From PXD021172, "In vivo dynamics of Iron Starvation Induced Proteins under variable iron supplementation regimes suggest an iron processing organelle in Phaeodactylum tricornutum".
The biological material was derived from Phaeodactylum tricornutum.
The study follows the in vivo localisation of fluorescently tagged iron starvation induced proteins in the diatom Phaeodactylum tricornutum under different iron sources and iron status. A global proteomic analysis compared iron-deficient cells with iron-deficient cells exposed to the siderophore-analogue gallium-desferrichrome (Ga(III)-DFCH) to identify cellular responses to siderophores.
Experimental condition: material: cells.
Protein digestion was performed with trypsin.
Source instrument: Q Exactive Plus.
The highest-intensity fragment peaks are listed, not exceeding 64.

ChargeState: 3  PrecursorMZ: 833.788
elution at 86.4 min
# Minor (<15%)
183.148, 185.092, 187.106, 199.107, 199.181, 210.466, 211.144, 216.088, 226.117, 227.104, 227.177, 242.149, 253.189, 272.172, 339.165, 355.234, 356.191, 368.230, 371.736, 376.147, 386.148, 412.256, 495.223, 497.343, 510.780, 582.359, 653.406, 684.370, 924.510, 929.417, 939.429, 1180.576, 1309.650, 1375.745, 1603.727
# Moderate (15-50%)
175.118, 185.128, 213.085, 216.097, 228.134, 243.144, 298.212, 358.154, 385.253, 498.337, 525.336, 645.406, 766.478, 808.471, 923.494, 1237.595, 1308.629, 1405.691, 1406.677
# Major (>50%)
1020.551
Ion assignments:
175.118,y1
385.253,y3
498.337,y4
645.406,y5
808.471,y6
923.494,y7
1020.551,y8
510.780,y8 2+
1180.576,y9
1237.595,y10
1308.629,y11
1405.691,y12
185.128,b2
298.212,b3
525.336,b6
766.478,b8
368.230,y3-NH3
497.343,a6
183.148,int. LP-CO
185.092,int. PD-CO
199.107,int. TP
211.144,int. LP
213.085,int. PD
216.097,int. NT
226.117,int. PAG
228.134,int. IN
242.149,int. LQ
355.234,int. LQI
356.191,int. QIN
376.147,int. PDY
386.148,int. PAGC(cam)
412.256,int. GLQI
Putative peptide: IALLGGLQINTPAGC(cam)PDYFLPLR
Est. probability: 0.99
Chemical formula: C115H183N29O31S
Backbone bonds with an ion: 15 of 22
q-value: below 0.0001
From protein: Limiting CO2-inducible protein B/C beta carbonyic anhydrase domain-containing protein (pt43233, A0A173LZ50)
Position in protein: 473-495
Organism: Phaeodactylum tricornutum
Neutral mass: 2498.342 Da
Order taken from the database: I1-A2, L4-G6, L7-Q8, I9-T11, P21-L22